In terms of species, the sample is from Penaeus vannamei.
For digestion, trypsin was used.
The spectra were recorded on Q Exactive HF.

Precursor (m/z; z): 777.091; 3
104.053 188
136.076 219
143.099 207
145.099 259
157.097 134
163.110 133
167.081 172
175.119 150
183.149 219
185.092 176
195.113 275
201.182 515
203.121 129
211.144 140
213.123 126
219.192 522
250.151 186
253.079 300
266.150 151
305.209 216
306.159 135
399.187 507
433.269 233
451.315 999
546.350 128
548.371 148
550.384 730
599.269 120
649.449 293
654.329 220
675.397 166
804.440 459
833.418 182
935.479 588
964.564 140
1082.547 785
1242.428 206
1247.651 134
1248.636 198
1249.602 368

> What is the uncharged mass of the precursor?
2328.251 Da = 3 × (m/z − 1.00728).

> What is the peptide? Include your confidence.
(itraq8)-QLEEMFPSVDAEVVK(itraq8)
Confidence in the match: secure

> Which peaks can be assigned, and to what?
104.053 imm(M), 157.097 internal PS-CO, 167.081 internal PS-H2O, 185.092 internal PS, 399.187 internal PSVD, 433.269 b1, 451.315 y1, 546.350 b2, 550.384 y2, 599.269 internal PSVDAE, 649.449 y3, 675.397 b3, 804.440 b4, 935.479 b5, 964.564 y6, 1082.547 b6, 1248.636 b8-H2O, 1249.602 b8-NH3

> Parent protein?
Toll-interacting protein (G8GV24), residues 233 to 247.

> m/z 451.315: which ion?
The m/z 451.315 peak is y1, meaning the last residue (K), charge 1+.